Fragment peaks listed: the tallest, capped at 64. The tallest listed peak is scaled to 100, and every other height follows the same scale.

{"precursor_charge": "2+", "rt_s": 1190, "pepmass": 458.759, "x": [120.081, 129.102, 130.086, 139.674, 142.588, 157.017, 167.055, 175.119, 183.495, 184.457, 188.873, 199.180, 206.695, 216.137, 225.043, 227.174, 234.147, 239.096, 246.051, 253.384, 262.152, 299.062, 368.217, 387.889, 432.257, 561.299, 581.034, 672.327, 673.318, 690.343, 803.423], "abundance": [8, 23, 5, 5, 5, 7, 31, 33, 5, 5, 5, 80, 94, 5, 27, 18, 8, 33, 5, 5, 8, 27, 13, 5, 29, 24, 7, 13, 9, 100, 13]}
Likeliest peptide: IIEEGISR
Estimated confidence: 0.99
PTMs: none; Intensity explained: 50%; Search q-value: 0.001; Protein: Riboflavin-specific deaminase (PF0062, Q8U4L9); Protein positions: 91-98; Protein's organism: Pyrococcus furiosus; Measured neutral mass: 915.503 Da; Stretches of unproven order: G5-I6
Peak annotations: 175.119: y1, 199.180: a2, 227.174: b2, 262.152: y2, 432.257: y4, 561.299: y5, 672.327: y6-H2O, 673.318: y6-NH3, 690.343: y6, 803.423: y7

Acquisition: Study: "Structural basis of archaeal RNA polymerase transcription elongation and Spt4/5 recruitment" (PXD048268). Biological source: Pyrococcus furiosus. Conditions of this sample: strain: HisOnly; material: His-tag affinity eluate from cell lysate; genotype: plasmid expressing 6xHis-tag only; treatment: pulldown bait: His-tag only (control); time: 12 hours growth; medium: half-strength SME with yeast extract, peptone, pyruvate; setting: 95 °C, anaerobic. Digested with trypsin. The measurements were made on Q Exactive HF.